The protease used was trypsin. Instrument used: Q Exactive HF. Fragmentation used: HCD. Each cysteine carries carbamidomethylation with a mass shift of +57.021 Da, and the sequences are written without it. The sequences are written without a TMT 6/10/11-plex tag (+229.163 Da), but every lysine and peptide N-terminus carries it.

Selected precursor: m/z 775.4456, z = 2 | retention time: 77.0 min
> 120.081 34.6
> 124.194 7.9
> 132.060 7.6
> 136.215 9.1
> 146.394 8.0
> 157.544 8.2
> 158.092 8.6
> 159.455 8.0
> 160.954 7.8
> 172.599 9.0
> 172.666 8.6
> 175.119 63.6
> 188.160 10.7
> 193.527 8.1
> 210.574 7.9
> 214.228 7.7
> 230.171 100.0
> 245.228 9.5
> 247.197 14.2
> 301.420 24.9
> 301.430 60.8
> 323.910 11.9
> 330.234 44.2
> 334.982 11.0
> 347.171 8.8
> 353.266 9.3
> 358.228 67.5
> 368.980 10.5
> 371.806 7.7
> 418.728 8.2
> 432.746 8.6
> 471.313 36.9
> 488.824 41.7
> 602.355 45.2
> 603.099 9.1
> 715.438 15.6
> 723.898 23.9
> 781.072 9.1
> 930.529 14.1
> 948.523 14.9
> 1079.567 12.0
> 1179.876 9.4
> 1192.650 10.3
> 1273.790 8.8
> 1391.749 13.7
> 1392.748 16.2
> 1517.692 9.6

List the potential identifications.
QLMLSQFAQVR
Match confidence: 0.90

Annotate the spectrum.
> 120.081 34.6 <immonium F>
> 124.194 7.9 <?>
> 132.060 7.6 <?>
> 136.215 9.1 <?>
> 146.394 8.0 <?>
> 157.544 8.2 <?>
> 158.092 8.6 <y1-NH3>
> 159.455 8.0 <?>
> 160.954 7.8 <?>
> 172.599 9.0 <?>
> 172.666 8.6 <?>
> 175.119 63.6 <y1>
> 188.160 10.7 <?>
> 193.527 8.1 <?>
> 210.574 7.9 <?>
> 214.228 7.7 <?>
> 230.171 100.0 <tag ion>
> 245.228 9.5 <?>
> 247.197 14.2 <?>
> 301.420 24.9 <?>
> 301.430 60.8 <?>
> 323.910 11.9 <?>
> 330.234 44.2 <a1>
> 334.982 11.0 <?>
> 347.171 8.8 <QFA internal>
> 353.266 9.3 <?>
> 358.228 67.5 <b1>
> 368.980 10.5 <?>
> 371.806 7.7 <?>
> 418.728 8.2 <?>
> 432.746 8.6 <?>
> 471.313 36.9 <b2>
> 488.824 41.7 <?>
> 602.355 45.2 <b3>
> 603.099 9.1 <?>
> 715.438 15.6 <b4>
> 723.898 23.9 <?>
> 781.072 9.1 <?>
> 930.529 14.1 <b6>
> 948.523 14.9 <y8>
> 1079.567 12.0 <y9>
> 1179.876 9.4 <?>
> 1192.650 10.3 <y10>
> 1273.790 8.8 <?>
> 1391.749 13.7 <?>
> 1392.748 16.2 <?>
> 1517.692 9.6 <?>

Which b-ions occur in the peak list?
b1, b2, b3, b4 and b6.

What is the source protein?
Ubiquitin-associated domain-containing protein 2 (Ubac2, Q8R1K1), residues 253 to 263.

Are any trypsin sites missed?
Zero missed sites.